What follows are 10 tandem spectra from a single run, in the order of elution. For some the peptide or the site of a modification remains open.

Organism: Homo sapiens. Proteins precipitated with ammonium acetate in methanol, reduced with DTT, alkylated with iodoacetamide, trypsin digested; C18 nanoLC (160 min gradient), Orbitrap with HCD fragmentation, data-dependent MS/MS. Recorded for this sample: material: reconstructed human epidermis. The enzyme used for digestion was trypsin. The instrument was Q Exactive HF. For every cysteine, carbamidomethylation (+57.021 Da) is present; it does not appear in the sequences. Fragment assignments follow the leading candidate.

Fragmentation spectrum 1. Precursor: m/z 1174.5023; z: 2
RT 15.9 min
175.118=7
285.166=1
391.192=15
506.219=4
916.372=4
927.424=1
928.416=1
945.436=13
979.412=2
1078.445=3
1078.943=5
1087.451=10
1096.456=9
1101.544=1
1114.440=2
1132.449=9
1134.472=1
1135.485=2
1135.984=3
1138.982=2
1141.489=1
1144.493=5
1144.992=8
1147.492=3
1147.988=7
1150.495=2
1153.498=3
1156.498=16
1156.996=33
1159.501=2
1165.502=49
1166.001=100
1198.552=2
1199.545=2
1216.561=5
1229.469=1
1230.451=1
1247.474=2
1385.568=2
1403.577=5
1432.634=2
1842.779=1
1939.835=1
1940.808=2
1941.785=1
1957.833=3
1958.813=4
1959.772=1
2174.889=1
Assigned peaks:
mz,ion
175.118,y1 +R
391.192,y3 +SE
506.219,y4 +D
916.372,y8
1132.449,y10 +SE
1247.474,y11 +D
1403.577,y12 +R
1096.456,y20++
285.166,b2 +RQ
945.436,b9
1101.544,b10 +R
1216.561,b11 +D
1432.634,b13 +SE
1842.779,b17
1957.833,b18 +D
979.412,b18++
1087.451,b20++ +SE
1114.440,y10-H2O
1229.469,y11-H2O
1230.451,y11-NH3
1385.568,y12-H2O
2174.889,y20-NH3
927.424,b9-H2O
928.416,b9-NH3
1198.552,b11-H2O
1199.545,b11-NH3
1940.808,b18-NH3
1078.445,b20-H2O++
1078.943,b20-NH3++
1165.502,p-H2O++
1166.001,p-NH3++
Proposed peptide: RQGSSVSQDRDSEGHSEDSER, strong

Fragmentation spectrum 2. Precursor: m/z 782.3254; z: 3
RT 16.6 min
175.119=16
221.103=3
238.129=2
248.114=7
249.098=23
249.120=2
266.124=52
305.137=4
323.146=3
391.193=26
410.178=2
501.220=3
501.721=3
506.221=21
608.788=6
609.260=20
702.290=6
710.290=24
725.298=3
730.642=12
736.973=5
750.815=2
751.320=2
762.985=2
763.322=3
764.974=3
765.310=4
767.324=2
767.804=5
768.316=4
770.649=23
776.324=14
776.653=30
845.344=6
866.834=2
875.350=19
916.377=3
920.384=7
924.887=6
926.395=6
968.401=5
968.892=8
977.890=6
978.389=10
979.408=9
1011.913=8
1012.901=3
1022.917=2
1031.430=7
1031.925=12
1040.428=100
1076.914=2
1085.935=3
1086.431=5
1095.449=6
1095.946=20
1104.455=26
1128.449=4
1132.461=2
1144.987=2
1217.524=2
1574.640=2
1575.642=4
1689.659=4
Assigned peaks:
mz,ion
175.119,y1 +R
391.193,y3 +SE
506.221,y4 +D
845.344,y7 +HSD
501.220,y8++ +R
1217.524,y10 +SE
609.260,y10++
710.290,y12++ +SD
767.804,y13++ +D
875.350,y15++ +SQ
924.887,y16++ +V
968.401,y17++ +S
1011.913,y18++ +S
1040.428,y19++ +G
1104.455,y20++ +Q
266.124,b2 +HQ
323.146,b3 +G
410.178,b4 +S
926.395,b9
1128.449,b11 +SD
750.815,b14++ +SER
920.384,b17++ +HSD
977.890,b18++ +D
1085.935,b20++ +SE
866.834,y15-NH3++
916.377,y16-NH3++
1031.430,y19-H2O++
1095.449,y20-H2O++
1095.946,y20-NH3++
248.114,b2-H2O
249.098,b2-NH3
305.137,b3-H2O
968.892,b18-H2O++
1012.901,b19-NH3++
1076.914,b20-H2O++
238.129,a2
776.324,p-H2O+++
776.653,p-NH3+++
501.721,y8++ isotope
751.320,b14++ isotope
978.389,b18++ isotope
1031.925,y19-H2O++ isotope
1086.431,b20++ isotope
Proposed peptide: HQGSSVSQDSDSERHSDDSER, very strong

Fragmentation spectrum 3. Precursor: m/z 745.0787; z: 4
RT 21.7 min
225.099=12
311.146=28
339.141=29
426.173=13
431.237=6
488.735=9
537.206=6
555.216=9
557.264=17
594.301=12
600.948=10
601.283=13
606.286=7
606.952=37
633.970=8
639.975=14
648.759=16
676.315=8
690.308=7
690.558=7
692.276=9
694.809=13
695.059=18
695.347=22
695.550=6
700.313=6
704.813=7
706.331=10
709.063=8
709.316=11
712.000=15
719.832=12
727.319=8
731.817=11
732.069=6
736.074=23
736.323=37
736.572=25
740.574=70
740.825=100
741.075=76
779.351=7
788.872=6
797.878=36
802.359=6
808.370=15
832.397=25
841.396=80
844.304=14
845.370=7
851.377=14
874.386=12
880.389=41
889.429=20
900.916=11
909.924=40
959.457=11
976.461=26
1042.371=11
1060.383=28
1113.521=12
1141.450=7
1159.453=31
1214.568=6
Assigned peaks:
mz,ion
431.237,y4
594.301,y5 +Y
695.347,y6 +T
889.429,y8 +GH
976.461,y9 +S
488.735,y9++
1113.521,y10 +H
557.264,y10++
1214.568,y11 +T
676.315,y12++ +H
719.832,y13++ +S
797.878,y15++ +GV
841.396,y16++ +S
909.924,y17++ +H
606.952,y17+++
959.457,y18++ +V
639.975,y18+++
712.000,y20+++ +SE
779.351,y22+++ +SD
808.370,y23+++ +S
851.377,y24+++ +E
880.389,y25+++ +S
694.809,y26++++ +H
709.063,y27++++ +G
339.141,b4
426.173,b5 +S
555.216,b6 +E
844.304,b9 +SSD
1060.383,b11 +SE
1159.453,b12 +V
648.759,b13++ +H
692.276,b14++ +S
788.872,y15-H2O++
900.916,y17-H2O++
537.206,b6-H2O
1042.371,b11-H2O
1141.450,b12-H2O
311.146,a4
740.574,p-H2O++++
740.825,p-NH3++++
225.099,int HS
695.059,y26++++ isotope
709.316,y27++++ isotope
741.075,p-NH3++++ isotope
Proposed peptide: GSGHSESSDSEVHSGVSHTHSGHTYGQAR, very strong

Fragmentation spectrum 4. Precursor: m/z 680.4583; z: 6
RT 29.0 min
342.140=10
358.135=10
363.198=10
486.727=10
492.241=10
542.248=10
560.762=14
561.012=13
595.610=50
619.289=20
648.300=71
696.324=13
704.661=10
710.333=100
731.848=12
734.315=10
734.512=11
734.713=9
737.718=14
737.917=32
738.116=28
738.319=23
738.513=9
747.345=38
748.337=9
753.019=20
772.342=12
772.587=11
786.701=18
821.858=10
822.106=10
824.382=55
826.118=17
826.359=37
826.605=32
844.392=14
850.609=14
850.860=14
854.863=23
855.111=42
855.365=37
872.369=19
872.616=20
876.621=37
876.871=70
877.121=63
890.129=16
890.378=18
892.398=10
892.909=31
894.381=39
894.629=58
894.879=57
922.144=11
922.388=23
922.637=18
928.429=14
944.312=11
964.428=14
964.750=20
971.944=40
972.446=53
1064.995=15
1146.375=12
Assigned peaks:
mz,ion
363.198,y3 +STR
492.241,y4 +E
844.392,y7 +SHQ
972.446,y8 +Q
486.727,y8++
619.289,y10++ +HQ
696.324,y12++ +GP
731.848,y13++ +A
824.382,y15++ +GQ
892.909,y16++ +H
595.610,y16+++
928.429,y17++ +A
971.944,y18++ +S
648.300,y18+++
1064.995,y20++ +SV
710.333,y20+++
753.019,y21+++ +Q
786.701,y22+++ +T
892.398,y25+++ +DSD
964.428,y27+++ +SE
542.248,y9-NH3++
358.135,b5-H2O
Proposed peptide: GSSGSQASDSEGHSEDSDTQSVSAHGQAGPHQQSHQESTR, strong

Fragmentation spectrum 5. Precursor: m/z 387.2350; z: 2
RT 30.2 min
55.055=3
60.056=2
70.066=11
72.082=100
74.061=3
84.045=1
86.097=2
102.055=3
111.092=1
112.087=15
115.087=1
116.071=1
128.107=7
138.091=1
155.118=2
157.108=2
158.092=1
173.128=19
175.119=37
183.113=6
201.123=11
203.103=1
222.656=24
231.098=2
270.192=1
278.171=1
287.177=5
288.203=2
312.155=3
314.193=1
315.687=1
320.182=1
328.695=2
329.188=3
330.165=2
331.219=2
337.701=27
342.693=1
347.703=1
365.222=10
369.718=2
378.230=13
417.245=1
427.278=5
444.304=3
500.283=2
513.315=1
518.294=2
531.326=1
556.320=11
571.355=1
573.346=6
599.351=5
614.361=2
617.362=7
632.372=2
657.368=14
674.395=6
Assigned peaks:
mz,ion
175.119,y1 +R
500.283,b5
599.351,b6 +V
157.108,y1-H2O
158.092,y1-NH3
571.355,a6
378.230,p-H2O++
72.082,immonium V
74.061,immonium T
84.045,immonium Q-NH3
112.087,immonium R-NH3
Proposed peptide: KQTAAVR, very weak

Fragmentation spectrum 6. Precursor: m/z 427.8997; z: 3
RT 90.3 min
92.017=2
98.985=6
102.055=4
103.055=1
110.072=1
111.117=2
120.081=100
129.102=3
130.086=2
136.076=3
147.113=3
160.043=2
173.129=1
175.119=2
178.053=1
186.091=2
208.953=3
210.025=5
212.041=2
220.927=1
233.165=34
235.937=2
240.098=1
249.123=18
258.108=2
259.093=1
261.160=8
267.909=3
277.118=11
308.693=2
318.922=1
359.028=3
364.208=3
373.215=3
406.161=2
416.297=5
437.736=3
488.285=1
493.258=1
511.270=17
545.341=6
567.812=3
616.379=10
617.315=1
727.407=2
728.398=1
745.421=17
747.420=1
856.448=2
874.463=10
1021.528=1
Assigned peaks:
mz,ion
147.113,y1 +K
416.297,y3 +LR
545.341,y4 +E
616.379,y5 +A
308.693,y5++
745.421,y6 +E
373.215,y6++
874.463,y7 +E
437.736,y7++
1021.528,y8 +F
511.270,y8++
567.812,y9++ +L
261.160,b2 +FL
129.102,y1-H2O
130.086,y1-NH3
727.407,y6-H2O
728.398,y6-NH3
364.208,y6-H2O++
856.448,y7-H2O
233.165,a2
249.123,int FE-CO
259.093,int EE
277.118,int FE
406.161,int FEE
102.055,immonium E
120.081,immonium F
Proposed peptide: FLFEEAELRK, very strong

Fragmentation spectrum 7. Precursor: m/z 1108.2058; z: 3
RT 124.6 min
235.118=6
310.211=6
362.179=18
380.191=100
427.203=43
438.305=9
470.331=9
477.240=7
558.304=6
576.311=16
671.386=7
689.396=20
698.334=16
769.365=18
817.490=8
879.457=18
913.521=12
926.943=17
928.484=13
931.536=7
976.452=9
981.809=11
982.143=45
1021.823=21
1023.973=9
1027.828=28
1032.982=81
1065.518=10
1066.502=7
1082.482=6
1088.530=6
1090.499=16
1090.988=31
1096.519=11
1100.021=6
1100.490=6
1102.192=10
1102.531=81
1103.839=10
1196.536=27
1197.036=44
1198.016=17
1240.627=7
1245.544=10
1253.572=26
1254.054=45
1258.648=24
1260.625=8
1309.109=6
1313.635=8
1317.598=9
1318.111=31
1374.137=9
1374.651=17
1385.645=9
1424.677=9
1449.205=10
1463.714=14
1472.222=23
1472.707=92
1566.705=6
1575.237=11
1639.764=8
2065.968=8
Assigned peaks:
mz,ion
427.203,y3 +HDR
698.334,y5 +RD
769.365,y12++
926.943,y15++ +TVD
1032.982,y17++ +PD
1090.499,y18++ +D
1196.536,y20++ +PD
1253.572,y21++ +N
1317.598,y22++ +K
1374.137,y23++ +L
1472.222,y25++ +PV
981.809,y25+++
380.191,b3 +ELH
477.240,b4 +P
576.311,b5 +V
689.396,b6 +L
817.490,b7 +K
931.536,b8 +N
1258.648,b11 +PDD
1023.973,y17-H2O++
1309.109,y22-NH3++
1463.714,y25-NH3++
362.179,b3-H2O
558.304,b5-H2O
671.386,b6-H2O
913.521,b8-H2O
1240.627,b11-H2O
1102.192,p-H2O+++
1102.531,p-NH3+++
235.118,int HP
310.211,int PVL
438.305,int PVLK
1197.036,y20++ isotope
Proposed peptide: ELHPVLKNPDDPDTVDVIMHMLDRDHDR, strong

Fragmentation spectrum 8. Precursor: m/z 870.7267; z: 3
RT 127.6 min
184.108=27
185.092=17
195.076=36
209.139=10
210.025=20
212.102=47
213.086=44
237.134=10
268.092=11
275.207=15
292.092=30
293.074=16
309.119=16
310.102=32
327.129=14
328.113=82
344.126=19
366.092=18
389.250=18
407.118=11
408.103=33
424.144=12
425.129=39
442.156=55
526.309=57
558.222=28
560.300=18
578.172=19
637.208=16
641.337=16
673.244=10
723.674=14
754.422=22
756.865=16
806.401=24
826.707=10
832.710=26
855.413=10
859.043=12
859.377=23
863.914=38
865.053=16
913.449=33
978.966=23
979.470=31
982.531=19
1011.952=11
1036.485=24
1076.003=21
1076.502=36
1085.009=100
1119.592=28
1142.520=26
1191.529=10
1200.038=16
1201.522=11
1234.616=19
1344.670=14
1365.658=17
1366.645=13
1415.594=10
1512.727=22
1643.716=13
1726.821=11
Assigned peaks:
mz,ion
275.207,y2 +KK
389.250,y3 +N
526.309,y4 +H
641.337,y5 +D
754.422,y6 +I
982.531,y8 +LD
1119.592,y9 +H
560.300,y9++
1234.616,y10 +D
1365.658,y11 +M
1512.727,y12 +F
756.865,y12++
806.401,y13++ +V
1726.821,y14 +D
863.914,y14++
913.449,y15++ +V
978.966,y16++ +M
1036.485,y17++ +D
1085.009,y18++ +P
1142.520,y19++ +D
1200.038,y20++ +D
832.710,y21+++ +P
212.102,b2 +NP
327.129,b3 +D
442.156,b4 +D
1076.003,y18-H2O++
1076.502,y18-NH3++
1191.529,y20-NH3++
195.076,b2-NH3
309.119,b3-H2O
310.102,b3-NH3
424.144,b4-H2O
425.129,b4-NH3
637.208,b6-NH3
184.108,a2
865.053,p-NH3+++
185.092,int PD-CO
213.086,int PD
328.113,int PDD
344.126,int PDM
558.222,int PDMVD
979.470,y16++ isotope
Proposed peptide: NPDDPDMVDVFMDHLDIDHNKK, very strong

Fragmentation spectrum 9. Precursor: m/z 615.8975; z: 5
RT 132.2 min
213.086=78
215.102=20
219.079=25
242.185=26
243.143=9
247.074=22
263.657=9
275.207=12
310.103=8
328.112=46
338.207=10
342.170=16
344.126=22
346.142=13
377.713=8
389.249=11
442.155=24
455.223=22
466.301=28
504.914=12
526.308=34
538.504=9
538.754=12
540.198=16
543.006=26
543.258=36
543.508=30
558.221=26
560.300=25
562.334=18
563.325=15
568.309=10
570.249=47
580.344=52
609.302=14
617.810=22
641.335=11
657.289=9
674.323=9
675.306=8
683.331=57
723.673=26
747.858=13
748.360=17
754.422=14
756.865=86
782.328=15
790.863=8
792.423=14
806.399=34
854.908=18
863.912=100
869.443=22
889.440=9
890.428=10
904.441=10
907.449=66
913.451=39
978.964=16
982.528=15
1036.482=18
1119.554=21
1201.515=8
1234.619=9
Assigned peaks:
mz,ion
275.207,y2 +KK
389.249,y3 +N
526.308,y4 +H
263.657,y4++
641.335,y5 +D
754.422,y6 +I
377.713,y6++
869.443,y7 +D
982.528,y8 +L
560.300,y9++ +H
1234.619,y10 +D
617.810,y10++
683.331,y11++ +M
756.865,y12++ +F
504.914,y12+++
806.399,y13++ +V
863.912,y14++ +D
913.451,y15++ +V
609.302,y15+++
978.964,y16++ +M
1036.482,y17++ +D
723.673,y18+++ +P
338.207,b3 +(pyro)-QIL
466.301,b4 +K
580.344,b5 +N
792.423,b7 +PD
907.449,b8 +D
674.323,y11-H2O++
747.858,y12-H2O++
854.908,y14-H2O++
904.441,y15-H2O++
562.334,b5-H2O
889.440,b8-H2O
890.428,b8-NH3
213.086,int PD
215.102,int VD
219.079,int DM-CO
242.185,int LK
243.143,int KN
247.074,int DM
328.112,int PDD
344.126,int PDM
346.142,int DMV
442.155,int NPDD
455.223,int KNPD
558.221,int PDMVD
657.289,int PDMVDV
748.360,y12-H2O++ isotope
Proposed peptide: (pyro)-QILKNPDDPDMVDVFMDHLDIDHNKK, very strong

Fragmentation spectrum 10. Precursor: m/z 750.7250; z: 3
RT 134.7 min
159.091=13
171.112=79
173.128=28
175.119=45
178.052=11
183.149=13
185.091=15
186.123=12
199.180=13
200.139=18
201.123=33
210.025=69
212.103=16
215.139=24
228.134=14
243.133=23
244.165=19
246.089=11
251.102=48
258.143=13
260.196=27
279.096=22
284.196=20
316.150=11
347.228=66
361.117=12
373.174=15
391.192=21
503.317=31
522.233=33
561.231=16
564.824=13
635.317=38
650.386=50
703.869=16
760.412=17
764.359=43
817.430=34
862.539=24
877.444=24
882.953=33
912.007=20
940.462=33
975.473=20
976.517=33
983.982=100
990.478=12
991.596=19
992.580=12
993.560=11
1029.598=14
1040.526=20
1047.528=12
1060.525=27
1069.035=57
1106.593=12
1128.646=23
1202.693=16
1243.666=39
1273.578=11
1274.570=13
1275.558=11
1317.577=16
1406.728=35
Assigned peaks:
mz,ion
260.196,y2 +LK
347.228,y3 +S
503.317,y5 +GV
650.386,y6 +F
862.539,y8 +LV
1128.646,y10 +HE
564.824,y10++
1243.666,y11 +D
1406.728,y12 +Y
703.869,y12++
760.412,y13++ +L
817.430,y14++ +N
882.953,y15++ +M
940.462,y16++ +D
983.982,y17++ +S
1040.526,y18++ +L
1069.035,y19++ +G
171.112,b2 +LG
284.196,b3 +L
215.139,y4-NH3++
975.473,y17-NH3++
1060.525,y19-NH3++
173.128,int LS-CO
200.139,int NL-CO
201.123,int LS
228.134,int NL
243.133,int EL
246.089,int MN
251.102,int YD-CO
258.143,int GLS
279.096,int YD
316.150,int LSD
361.117,int DMN
373.174,int GLSD
Proposed peptide: LGLSDMNLYDHELVFGVSLK, strong